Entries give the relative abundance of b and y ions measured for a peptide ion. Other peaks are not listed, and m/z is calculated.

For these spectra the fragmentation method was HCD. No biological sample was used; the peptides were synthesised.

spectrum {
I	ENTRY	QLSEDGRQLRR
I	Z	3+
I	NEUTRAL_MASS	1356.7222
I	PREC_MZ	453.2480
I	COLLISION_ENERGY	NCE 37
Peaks
    peak_mz 175.119, intensity 10000, annotation y(1)
    peak_mz 222.656, intensity 200, annotation y(3)++
    peak_mz 242.150, intensity 500, annotation b(2)
    peak_mz 286.685, intensity 400, annotation y(4)++
    peak_mz 331.220, intensity 200, annotation y(2)
    peak_mz 393.246, intensity 4900, annotation y(6)++
    peak_mz 444.304, intensity 100, annotation y(3)
    peak_mz 450.760, intensity 1000, annotation y(7)++
    peak_mz 514.262, intensity 100, annotation b(9)++
    peak_mz 515.281, intensity 500, annotation y(8)++
    peak_mz 558.797, intensity 2800, annotation y(9)++
    peak_mz 572.363, intensity 300, annotation y(4)
    peak_mz 592.313, intensity 400, annotation b(10)++
    peak_mz 615.339, intensity 300, annotation y(10)++
    peak_mz 786.374, intensity 400, annotation b(7)
    peak_mz 1027.517, intensity 200, annotation b(9)
}

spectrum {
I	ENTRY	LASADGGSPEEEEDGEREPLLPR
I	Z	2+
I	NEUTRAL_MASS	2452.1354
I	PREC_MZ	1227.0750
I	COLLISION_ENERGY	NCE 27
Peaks
    peak_mz 272.172, intensity 500, annotation y(2)
    peak_mz 385.256, intensity 100, annotation y(3)
    peak_mz 595.393, intensity 1400, annotation y(5)
    peak_mz 655.839, intensity 100, annotation y(11)++
    peak_mz 659.299, intensity 100, annotation b(8)
    peak_mz 720.360, intensity 300, annotation y(12)++
    peak_mz 724.435, intensity 200, annotation y(6)
    peak_mz 784.881, intensity 400, annotation y(13)++
    peak_mz 880.536, intensity 400, annotation y(7)
    peak_mz 885.395, intensity 200, annotation b(10)
    peak_mz 897.929, intensity 400, annotation y(15)++
    peak_mz 969.956, intensity 100, annotation y(17)++
    peak_mz 998.466, intensity 10000, annotation y(18)++
    peak_mz 1014.437, intensity 100, annotation b(11)
    peak_mz 1055.980, intensity 100, annotation y(19)++
    peak_mz 1066.600, intensity 3501, annotation y(9)
    peak_mz 1091.493, intensity 200, annotation b(21)++
    peak_mz 1135.014, intensity 100, annotation y(21)++
    peak_mz 1143.480, intensity 100, annotation b(12)
    peak_mz 1181.627, intensity 100, annotation y(10)
    peak_mz 1272.523, intensity 100, annotation b(13)
    peak_mz 1310.670, intensity 100, annotation y(11)
    peak_mz 1387.550, intensity 1400, annotation b(14)
    peak_mz 1573.614, intensity 100, annotation b(16)
    peak_mz 1858.757, intensity 400, annotation b(18)
}

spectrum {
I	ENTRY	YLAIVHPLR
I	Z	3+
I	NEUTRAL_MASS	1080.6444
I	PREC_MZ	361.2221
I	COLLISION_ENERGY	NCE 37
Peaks
    peak_mz 175.119, intensity 4900, annotation y(1)
    peak_mz 193.132, intensity 300, annotation y(3)++
    peak_mz 261.661, intensity 2100, annotation y(4)++
    peak_mz 277.155, intensity 500, annotation b(2)
    peak_mz 288.203, intensity 800, annotation y(2)
    peak_mz 311.195, intensity 300, annotation y(5)++
    peak_mz 348.192, intensity 300, annotation b(3)
    peak_mz 385.256, intensity 10000, annotation y(3)
    peak_mz 522.315, intensity 4099, annotation y(4)
    peak_mz 621.383, intensity 3301, annotation y(5)
    peak_mz 734.467, intensity 800, annotation y(6)
    peak_mz 805.504, intensity 500, annotation y(7)
}

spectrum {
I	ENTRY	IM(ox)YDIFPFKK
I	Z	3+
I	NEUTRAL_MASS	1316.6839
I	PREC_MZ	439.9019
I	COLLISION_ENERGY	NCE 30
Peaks
    peak_mz 147.113, intensity 700, annotation y(1)
    peak_mz 260.168, intensity 2200, annotation y(4)++
    peak_mz 261.127, intensity 3301, annotation b(2)
    peak_mz 275.208, intensity 2500, annotation y(2)
    peak_mz 333.702, intensity 600, annotation y(5)++
    peak_mz 422.276, intensity 1801, annotation y(3)
    peak_mz 424.190, intensity 500, annotation b(3)
    peak_mz 519.329, intensity 10000, annotation y(4)
    peak_mz 529.289, intensity 300, annotation y(8)++
    peak_mz 539.217, intensity 6201, annotation b(4)
    peak_mz 602.807, intensity 400, annotation y(9)++
    peak_mz 652.301, intensity 1300, annotation b(5)
    peak_mz 666.397, intensity 1400, annotation y(5)
    peak_mz 779.481, intensity 600, annotation y(6)
    peak_mz 894.508, intensity 900, annotation y(7)
    peak_mz 1057.572, intensity 200, annotation y(8)
}

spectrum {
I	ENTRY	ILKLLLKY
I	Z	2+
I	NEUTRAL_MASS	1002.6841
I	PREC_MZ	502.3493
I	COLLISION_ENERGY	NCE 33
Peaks
    peak_mz 182.081, intensity 5498, annotation y(1)
    peak_mz 227.175, intensity 4600, annotation b(2)
    peak_mz 310.176, intensity 4800, annotation y(2)
    peak_mz 355.270, intensity 3000, annotation b(3)
    peak_mz 389.265, intensity 3501, annotation y(6)++
    peak_mz 411.812, intensity 400, annotation b(7)++
    peak_mz 423.260, intensity 2000, annotation y(3)
    peak_mz 445.807, intensity 3000, annotation y(7)++
    peak_mz 468.354, intensity 7402, annotation b(4)
    peak_mz 536.344, intensity 2300, annotation y(4)
    peak_mz 581.438, intensity 5298, annotation b(5)
    peak_mz 649.428, intensity 3999, annotation y(5)
    peak_mz 694.523, intensity 2400, annotation b(6)
    peak_mz 777.523, intensity 10000, annotation y(6)
    peak_mz 822.617, intensity 300, annotation b(7)
    peak_mz 890.607, intensity 4199, annotation y(7)
}

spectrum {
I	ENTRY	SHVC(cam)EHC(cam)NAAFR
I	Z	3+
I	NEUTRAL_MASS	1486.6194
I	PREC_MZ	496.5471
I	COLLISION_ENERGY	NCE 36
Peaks
    peak_mz 175.119, intensity 3799, annotation y(1)
    peak_mz 225.098, intensity 10000, annotation b(2)
    peak_mz 322.187, intensity 1400, annotation y(2)
    peak_mz 324.167, intensity 1700, annotation b(3)
    peak_mz 375.653, intensity 900, annotation b(6)++
    peak_mz 393.224, intensity 1899, annotation y(3)
    peak_mz 438.201, intensity 2400, annotation y(7)++
    peak_mz 464.262, intensity 1899, annotation y(4)
    peak_mz 512.690, intensity 900, annotation b(8)++
    peak_mz 578.305, intensity 5601, annotation y(5)
    peak_mz 582.737, intensity 2100, annotation y(9)++
    peak_mz 613.240, intensity 1600, annotation b(5)
    peak_mz 632.271, intensity 900, annotation y(10)++
    peak_mz 738.335, intensity 5801, annotation y(6)
    peak_mz 875.394, intensity 1801, annotation y(7)
    peak_mz 1004.437, intensity 1400, annotation y(8)
}

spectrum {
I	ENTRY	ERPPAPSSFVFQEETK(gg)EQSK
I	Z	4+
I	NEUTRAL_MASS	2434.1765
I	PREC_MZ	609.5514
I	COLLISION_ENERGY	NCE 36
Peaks
    peak_mz 147.113, intensity 2200, annotation y(1)
    peak_mz 234.145, intensity 800, annotation y(2)
    peak_mz 240.632, intensity 300, annotation b(4)++
    peak_mz 286.151, intensity 2100, annotation b(2)
    peak_mz 324.677, intensity 500, annotation b(6)++
    peak_mz 362.203, intensity 1000, annotation y(3)
    peak_mz 368.193, intensity 700, annotation b(7)++
    peak_mz 383.204, intensity 2800, annotation b(3)
    peak_mz 491.246, intensity 2100, annotation y(4)
    peak_mz 551.294, intensity 10000, annotation b(5)
    peak_mz 684.326, intensity 500, annotation y(10)++
    peak_mz 717.352, intensity 600, annotation y(18)+++
    peak_mz 733.384, intensity 1600, annotation y(5)
    peak_mz 735.378, intensity 600, annotation b(7)
    peak_mz 822.410, intensity 1000, annotation b(8)
    peak_mz 834.432, intensity 2100, annotation y(6)
    peak_mz 963.474, intensity 1801, annotation y(7)
    peak_mz 1092.517, intensity 2800, annotation y(8)
    peak_mz 1220.575, intensity 800, annotation y(9)
    peak_mz 1367.644, intensity 1200, annotation y(10)
}

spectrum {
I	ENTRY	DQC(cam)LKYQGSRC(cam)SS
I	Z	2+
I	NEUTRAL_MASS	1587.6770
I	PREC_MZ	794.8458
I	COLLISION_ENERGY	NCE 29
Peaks
    peak_mz 193.082, intensity 200, annotation y(2)
    peak_mz 244.093, intensity 3000, annotation b(2)
    peak_mz 353.113, intensity 400, annotation y(3)
    peak_mz 404.123, intensity 6699, annotation b(3)
    peak_mz 509.214, intensity 700, annotation y(4)
    peak_mz 517.208, intensity 1600, annotation b(4)
    peak_mz 536.746, intensity 1100, annotation y(9)++
    peak_mz 593.288, intensity 600, annotation y(10)++
    peak_mz 596.246, intensity 800, annotation y(5)
    peak_mz 618.793, intensity 900, annotation b(10)++
    peak_mz 645.302, intensity 500, annotation b(5)
    peak_mz 653.267, intensity 4600, annotation y(6)
    peak_mz 673.303, intensity 4500, annotation y(11)++
    peak_mz 698.808, intensity 1000, annotation b(11)++
    peak_mz 737.332, intensity 6299, annotation y(12)++
    peak_mz 742.324, intensity 1801, annotation b(12)++
    peak_mz 781.326, intensity 4500, annotation y(7)
    peak_mz 808.366, intensity 1899, annotation b(6)
    peak_mz 936.424, intensity 1100, annotation b(7)
    peak_mz 944.389, intensity 10000, annotation y(8)
    peak_mz 1072.484, intensity 4600, annotation y(9)
    peak_mz 1185.568, intensity 1801, annotation y(10)
    peak_mz 1345.599, intensity 1000, annotation y(11)
}